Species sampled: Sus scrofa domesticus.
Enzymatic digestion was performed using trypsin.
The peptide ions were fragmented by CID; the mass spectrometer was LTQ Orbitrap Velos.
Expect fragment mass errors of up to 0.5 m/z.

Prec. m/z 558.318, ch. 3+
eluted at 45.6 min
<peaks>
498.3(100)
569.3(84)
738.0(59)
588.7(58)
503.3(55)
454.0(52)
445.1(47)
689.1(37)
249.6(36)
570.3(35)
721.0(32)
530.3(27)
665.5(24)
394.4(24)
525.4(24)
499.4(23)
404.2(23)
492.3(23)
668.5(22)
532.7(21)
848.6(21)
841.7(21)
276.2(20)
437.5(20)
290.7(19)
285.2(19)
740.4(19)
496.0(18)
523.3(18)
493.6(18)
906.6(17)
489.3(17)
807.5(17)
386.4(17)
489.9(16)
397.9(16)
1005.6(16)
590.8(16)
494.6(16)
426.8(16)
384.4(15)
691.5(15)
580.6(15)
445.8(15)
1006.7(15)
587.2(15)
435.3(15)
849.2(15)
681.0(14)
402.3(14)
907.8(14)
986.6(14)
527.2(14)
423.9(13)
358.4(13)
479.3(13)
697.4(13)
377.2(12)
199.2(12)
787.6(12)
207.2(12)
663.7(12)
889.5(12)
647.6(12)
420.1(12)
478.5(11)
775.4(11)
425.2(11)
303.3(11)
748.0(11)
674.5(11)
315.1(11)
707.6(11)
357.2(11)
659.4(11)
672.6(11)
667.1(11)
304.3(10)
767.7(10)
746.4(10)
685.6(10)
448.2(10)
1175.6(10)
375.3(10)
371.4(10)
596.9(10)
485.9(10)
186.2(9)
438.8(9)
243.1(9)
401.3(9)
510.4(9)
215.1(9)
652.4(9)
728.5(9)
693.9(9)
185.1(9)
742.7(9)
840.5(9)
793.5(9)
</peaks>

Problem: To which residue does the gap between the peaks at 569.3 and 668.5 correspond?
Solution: The gap amounts to 99.2; the matching residue is valine (V) at residue mass 99.1.

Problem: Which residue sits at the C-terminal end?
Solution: The residue is arginine (R).

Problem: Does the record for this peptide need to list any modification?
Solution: Modifications to report: none.

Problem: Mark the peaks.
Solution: [(401.3, "y3 +PER"), (498.3, "y4 +P"), (249.6, "y4^2+"), (569.3, "y5 +A"), (668.5, "y6 +V"), (448.2, "y8^2+ +QV"), (596.9, "y11^2+ +TPV"), (689.1, "y13^2+ +AN"), (738.0, "y14^2+ +P"), (787.6, "y15^2+ +V"), (199.2, "b2 +VV"), (906.6, "b9"), (454.0, "b9^2+"), (1005.6, "b10 +V"), (503.3, "b10^2+"), (588.7, "b12^2+ +VA"), (685.6, "b14^2+ +PP"), (445.1, "b9-18^2+"), (499.4, "y4 13C"), (570.3, "y5 13C")]

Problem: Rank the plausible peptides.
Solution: VVPANTPVQVVAPPER
Match confidence: secure, 99%
Alternative assignments: none close

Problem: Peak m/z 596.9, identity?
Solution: mz=596.9; ion=y11^2+; description=the last 11 residues (TPVQVVAPPER), charge 2+